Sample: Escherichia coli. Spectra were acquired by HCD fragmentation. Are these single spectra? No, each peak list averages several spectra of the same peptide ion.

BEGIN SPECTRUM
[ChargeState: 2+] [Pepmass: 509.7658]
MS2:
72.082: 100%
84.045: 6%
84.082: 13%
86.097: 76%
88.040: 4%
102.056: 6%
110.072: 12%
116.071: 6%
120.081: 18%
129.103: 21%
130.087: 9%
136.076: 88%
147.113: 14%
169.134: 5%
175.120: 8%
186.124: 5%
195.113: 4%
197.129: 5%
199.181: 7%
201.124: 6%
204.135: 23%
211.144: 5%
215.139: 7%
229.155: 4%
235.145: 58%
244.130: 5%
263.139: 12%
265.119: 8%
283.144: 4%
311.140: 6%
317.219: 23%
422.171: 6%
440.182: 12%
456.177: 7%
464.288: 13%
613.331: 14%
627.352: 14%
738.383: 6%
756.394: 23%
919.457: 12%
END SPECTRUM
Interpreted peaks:
m/z 147.113: y1
m/z 204.135: y2
m/z 317.219: y3
m/z 464.288: y4
m/z 627.352: y5
m/z 756.394: y6
m/z 919.457: y7
m/z 263.139: b2
m/z 129.103: y1-H2O
m/z 130.087: y1-NH3
m/z 186.124: y2-H2O
m/z 738.383: y6-H2O
m/z 235.145: a2
m/z 283.144: internal-YF-CO
m/z 311.140: internal-YF
m/z 422.171: internal-EYF-H2O
m/z 440.182: internal-EYF
m/z 456.177: internal-YEY
m/z 72.082: imm(V)
m/z 84.045: imm(E-H2O)
m/z 84.082: imm(K-NH3)
m/z 86.097: imm(L/I)
m/z 102.056: imm(E)
m/z 120.081: imm(F)
m/z 136.076: imm(Y)
Rank 1: VYEYFLGK - 0.99
Molecular formula: C51H71N9O13
Explained intensity: 85%
Bonds covered: 7 of 7